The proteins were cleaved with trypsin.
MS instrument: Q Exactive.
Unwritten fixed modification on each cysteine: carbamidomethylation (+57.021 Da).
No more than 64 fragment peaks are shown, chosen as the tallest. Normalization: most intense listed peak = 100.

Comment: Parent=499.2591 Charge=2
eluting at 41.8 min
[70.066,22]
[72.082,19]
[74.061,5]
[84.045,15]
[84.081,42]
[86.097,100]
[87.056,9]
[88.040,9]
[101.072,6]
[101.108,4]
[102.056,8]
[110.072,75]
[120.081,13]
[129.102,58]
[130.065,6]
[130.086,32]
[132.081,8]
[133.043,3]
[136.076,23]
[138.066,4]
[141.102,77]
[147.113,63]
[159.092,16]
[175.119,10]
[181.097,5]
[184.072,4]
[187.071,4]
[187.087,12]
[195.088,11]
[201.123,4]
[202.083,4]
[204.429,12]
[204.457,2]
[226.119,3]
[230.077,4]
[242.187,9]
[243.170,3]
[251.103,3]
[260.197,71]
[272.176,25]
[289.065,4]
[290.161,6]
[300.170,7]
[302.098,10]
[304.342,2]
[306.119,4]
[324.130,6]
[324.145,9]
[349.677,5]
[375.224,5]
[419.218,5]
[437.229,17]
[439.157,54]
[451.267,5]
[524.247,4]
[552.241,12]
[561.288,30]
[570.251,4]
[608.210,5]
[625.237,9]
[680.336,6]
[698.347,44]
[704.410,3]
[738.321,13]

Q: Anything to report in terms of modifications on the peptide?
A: No, there is none to report.

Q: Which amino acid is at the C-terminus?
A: Lysine (K)

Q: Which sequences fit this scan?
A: {"LWHGEDLK": "secure"}

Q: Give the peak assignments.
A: 147.11 (y1); 260.20 (y2); 375.22 (y3); 561.29 (y5); 698.35 (y6); 349.68 (y6++); 300.17 (b2); 437.23 (b3); 738.32 (b6); 129.10 (y1-H2O); 130.09 (y1-NH3); 242.19 (y2-H2O); 243.17 (y2-NH3); 680.34 (y6-H2O); 419.22 (b3-H2O); 272.18 (a2); 187.07 (int(GE)); 195.09 (int(HG)); 302.10 (int(GED)); 306.12 (int(HGE-H2O)); 324.13 (int(HGE)); 324.15 (int(WH)); 439.16 (int(HGED)); 84.05 (immonium E-H2O); 84.08 (immonium K-NH3); 86.10 (immonium L/I); 88.04 (immonium D); 101.11 (immonium K); 102.06 (immonium E); 110.07 (immonium H); 159.09 (immonium W)

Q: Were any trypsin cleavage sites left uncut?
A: No site was missed.

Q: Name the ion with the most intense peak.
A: That peak, m/z 86.097, is immonium L/I: the immonium ion of leucine or isoleucine.

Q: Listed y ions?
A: y1, y2, y3, y5 and y6.

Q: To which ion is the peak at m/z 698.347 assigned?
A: At m/z 698.347 the ion is y6, which denotes the last 6 residues (HGEDLK), charge 1+.